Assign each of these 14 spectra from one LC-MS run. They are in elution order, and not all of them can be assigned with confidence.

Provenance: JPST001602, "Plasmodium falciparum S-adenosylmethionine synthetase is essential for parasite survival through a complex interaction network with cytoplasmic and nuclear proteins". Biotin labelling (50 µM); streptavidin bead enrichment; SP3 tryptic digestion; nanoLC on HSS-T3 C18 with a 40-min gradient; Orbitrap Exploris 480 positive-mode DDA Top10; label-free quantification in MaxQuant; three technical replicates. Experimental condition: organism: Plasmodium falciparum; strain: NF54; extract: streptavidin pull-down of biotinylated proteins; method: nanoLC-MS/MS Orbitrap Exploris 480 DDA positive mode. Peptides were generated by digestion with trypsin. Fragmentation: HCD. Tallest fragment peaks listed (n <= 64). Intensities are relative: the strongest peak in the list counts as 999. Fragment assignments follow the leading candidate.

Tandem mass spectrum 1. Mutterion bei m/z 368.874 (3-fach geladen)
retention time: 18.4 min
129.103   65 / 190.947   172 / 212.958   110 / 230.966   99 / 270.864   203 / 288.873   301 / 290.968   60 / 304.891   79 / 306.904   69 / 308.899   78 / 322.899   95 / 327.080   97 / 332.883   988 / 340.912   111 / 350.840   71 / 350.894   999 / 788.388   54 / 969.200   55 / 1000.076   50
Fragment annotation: -
Rank 1: no reliable match

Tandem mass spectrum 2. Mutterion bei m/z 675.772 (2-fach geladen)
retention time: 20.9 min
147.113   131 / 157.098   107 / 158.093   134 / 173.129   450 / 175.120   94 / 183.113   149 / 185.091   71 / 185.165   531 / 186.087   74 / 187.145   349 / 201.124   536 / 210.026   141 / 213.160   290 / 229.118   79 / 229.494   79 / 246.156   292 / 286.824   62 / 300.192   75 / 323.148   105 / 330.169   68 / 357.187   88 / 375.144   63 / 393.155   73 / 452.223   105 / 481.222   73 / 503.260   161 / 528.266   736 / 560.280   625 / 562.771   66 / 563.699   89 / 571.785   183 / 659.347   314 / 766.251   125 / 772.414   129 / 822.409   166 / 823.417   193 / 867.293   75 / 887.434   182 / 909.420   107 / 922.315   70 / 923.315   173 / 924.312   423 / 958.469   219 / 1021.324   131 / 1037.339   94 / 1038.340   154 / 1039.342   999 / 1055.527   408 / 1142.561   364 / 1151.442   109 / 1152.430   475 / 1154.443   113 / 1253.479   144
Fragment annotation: -
Rank 1: no reliable match

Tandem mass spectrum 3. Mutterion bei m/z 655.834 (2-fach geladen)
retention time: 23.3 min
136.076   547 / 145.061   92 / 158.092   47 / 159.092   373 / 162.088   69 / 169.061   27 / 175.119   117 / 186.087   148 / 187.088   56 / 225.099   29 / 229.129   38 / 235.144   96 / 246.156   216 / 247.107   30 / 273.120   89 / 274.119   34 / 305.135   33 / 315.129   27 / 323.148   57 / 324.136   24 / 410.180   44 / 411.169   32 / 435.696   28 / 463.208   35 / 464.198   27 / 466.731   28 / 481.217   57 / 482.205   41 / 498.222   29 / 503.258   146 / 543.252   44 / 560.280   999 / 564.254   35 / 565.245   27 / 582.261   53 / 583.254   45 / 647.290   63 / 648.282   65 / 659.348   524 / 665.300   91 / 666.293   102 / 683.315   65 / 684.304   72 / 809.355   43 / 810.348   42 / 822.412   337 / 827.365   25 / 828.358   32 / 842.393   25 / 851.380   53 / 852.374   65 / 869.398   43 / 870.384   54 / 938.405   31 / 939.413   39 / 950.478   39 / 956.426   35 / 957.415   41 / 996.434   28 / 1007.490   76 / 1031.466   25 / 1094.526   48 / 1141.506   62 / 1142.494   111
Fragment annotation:
y1-NH3+	158.092
b2-H2O+	169.061
y1+	175.119
y2-NH3+	229.129
y2+	246.156
y4+	503.258
Rank 1: DASHQIRQEAR [80%] / other [20%]
Probable co-eluting peptide: NAHSATTWSGQYVGGAEAR [z=3] - b2+ 186.087, b3+ 323.148, b4+ 410.180, b5+ 481.217, y6+ 560.280, b6+ 582.261, y7+ 659.348, b7+ 683.315, y8+ 822.412, b8+ 869.398, b9+ 956.426, y10+ 1007.490, y11+ 1094.526, b11+ 1141.506

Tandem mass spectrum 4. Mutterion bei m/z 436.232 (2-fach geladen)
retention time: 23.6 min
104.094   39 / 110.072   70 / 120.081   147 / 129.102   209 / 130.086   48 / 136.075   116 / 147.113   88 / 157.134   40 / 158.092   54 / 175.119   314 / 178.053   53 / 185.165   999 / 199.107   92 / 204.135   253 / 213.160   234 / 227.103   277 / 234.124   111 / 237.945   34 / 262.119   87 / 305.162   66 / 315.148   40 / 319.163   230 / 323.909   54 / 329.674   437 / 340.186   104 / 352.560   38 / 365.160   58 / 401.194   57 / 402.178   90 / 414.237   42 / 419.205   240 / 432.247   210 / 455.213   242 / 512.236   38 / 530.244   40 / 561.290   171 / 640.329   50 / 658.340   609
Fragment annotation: -
Rank 1: no peptide assigned

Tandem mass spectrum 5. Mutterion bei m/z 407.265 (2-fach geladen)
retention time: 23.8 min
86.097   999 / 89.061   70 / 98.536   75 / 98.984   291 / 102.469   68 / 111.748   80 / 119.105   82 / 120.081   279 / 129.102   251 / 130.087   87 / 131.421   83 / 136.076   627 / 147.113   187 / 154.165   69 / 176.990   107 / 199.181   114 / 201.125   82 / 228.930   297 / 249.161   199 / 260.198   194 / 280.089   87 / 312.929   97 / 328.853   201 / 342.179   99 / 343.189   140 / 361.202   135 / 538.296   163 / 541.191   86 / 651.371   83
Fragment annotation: -
Rank 1: unassigned

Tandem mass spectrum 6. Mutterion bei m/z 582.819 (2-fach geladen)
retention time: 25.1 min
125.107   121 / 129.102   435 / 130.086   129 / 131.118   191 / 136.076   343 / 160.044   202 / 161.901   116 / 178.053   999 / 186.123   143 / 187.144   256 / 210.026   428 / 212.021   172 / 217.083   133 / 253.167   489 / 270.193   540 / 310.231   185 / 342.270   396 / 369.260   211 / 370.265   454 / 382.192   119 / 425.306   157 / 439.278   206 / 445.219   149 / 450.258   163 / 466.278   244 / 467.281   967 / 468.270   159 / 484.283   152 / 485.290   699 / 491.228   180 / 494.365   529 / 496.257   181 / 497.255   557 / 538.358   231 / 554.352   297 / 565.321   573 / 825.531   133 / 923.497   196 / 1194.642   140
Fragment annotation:
imm Y	136.076
b2-NH3+	253.167
b2+	270.193
b4-H2O+	467.281
b4+	485.290
y8-NH3++	496.257
y4+	565.321
Rank 1: RLSQDAYRR [25%] / other [75%]

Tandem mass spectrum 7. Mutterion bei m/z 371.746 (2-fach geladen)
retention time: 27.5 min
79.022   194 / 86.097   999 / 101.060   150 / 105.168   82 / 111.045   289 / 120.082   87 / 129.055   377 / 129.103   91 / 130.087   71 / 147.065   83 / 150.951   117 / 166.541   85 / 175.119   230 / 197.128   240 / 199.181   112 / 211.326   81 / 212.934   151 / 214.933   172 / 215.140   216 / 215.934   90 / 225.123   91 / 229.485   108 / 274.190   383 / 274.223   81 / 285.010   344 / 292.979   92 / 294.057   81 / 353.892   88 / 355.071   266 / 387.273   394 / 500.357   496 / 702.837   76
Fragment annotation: -
Rank 1: no confident match

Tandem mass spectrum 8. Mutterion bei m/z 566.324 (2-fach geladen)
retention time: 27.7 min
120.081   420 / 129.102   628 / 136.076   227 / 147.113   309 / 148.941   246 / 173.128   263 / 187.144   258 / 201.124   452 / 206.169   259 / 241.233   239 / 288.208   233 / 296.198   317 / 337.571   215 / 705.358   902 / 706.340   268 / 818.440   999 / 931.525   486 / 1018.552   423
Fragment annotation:
a2+	173.128
b2+	201.124
y2+	288.208
b3-H2O+	296.198
y6+	705.358
y7+	818.440
y8+	931.525
y9+	1018.552
Rank 1: ISLISNSEIR [95%]
Bonds covered: 5 of 9

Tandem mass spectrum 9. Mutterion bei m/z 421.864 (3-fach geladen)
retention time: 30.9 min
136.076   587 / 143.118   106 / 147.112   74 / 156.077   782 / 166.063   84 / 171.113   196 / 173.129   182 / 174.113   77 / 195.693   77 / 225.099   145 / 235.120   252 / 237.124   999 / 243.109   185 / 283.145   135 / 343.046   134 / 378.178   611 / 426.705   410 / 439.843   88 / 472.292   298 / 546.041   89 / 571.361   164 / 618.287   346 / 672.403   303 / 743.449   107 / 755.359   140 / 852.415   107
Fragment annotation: -
Rank 1: no reliable match

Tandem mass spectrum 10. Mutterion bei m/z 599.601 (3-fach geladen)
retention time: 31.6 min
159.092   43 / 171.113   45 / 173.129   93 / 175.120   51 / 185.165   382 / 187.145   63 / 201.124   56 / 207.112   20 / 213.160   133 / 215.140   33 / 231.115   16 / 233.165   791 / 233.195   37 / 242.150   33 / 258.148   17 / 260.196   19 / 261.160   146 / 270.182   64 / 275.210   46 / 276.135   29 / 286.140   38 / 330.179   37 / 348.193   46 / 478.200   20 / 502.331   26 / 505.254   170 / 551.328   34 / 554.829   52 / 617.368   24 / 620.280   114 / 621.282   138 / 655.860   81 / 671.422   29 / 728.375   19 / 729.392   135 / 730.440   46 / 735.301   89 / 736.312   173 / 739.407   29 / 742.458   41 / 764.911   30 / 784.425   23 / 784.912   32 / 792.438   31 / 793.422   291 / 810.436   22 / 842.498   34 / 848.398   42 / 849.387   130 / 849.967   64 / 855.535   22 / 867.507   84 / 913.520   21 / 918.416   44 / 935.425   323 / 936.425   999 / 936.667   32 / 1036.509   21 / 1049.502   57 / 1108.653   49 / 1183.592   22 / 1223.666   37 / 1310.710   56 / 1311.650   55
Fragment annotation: -
Rank 1: unassigned
Seems to contain ions of: FISLDDGWSR [z=2] - y1+ 175.120, b2+ 261.160, b3+ 348.193, y4+ 505.254, y5+ 620.280, y6+ 735.301, y8+ 935.425

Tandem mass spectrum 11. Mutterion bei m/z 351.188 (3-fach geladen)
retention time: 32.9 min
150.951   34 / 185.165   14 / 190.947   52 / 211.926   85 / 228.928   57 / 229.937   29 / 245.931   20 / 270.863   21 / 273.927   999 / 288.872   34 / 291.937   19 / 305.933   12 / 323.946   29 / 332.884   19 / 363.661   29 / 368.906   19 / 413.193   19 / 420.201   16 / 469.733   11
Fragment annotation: -
Rank 1: unidentified

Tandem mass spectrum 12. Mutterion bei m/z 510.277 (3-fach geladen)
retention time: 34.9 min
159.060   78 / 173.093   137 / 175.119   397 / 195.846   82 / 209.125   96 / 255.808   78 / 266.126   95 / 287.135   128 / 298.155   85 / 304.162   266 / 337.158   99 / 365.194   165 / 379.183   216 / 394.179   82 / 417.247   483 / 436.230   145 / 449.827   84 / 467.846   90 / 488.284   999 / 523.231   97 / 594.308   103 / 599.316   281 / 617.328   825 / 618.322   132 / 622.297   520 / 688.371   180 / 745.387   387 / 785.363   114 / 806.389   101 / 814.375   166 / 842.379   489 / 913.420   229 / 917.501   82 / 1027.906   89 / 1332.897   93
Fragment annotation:
y1+	175.119
y3++	209.125
y2-NH3+	287.135
y2+	304.162
y3+	417.247
y4+	488.284
b7+	814.375
Rank 1: HFISAEEVKAIER [80%] / other [20%]

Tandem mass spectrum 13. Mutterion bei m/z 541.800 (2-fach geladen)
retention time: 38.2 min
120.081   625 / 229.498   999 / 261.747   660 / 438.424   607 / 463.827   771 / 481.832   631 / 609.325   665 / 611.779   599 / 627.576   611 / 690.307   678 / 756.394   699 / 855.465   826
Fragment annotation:
imm F	120.081
y5+	609.325
y6+	756.394
y7+	855.465
Rank 1: INVFDSFLK [85%] / other [15%]
Bonds covered: 3 of 8

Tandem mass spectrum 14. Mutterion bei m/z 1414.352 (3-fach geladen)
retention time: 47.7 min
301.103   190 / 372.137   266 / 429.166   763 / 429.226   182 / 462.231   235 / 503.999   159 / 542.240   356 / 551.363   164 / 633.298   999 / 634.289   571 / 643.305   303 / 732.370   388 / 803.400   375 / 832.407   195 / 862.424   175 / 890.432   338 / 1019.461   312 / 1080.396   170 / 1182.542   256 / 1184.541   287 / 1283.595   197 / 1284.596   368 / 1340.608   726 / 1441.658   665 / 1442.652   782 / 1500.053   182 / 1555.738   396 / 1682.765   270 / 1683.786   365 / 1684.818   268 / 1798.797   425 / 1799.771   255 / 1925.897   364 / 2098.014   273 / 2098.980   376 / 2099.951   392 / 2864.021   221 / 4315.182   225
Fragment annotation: -
Rank 1: not identified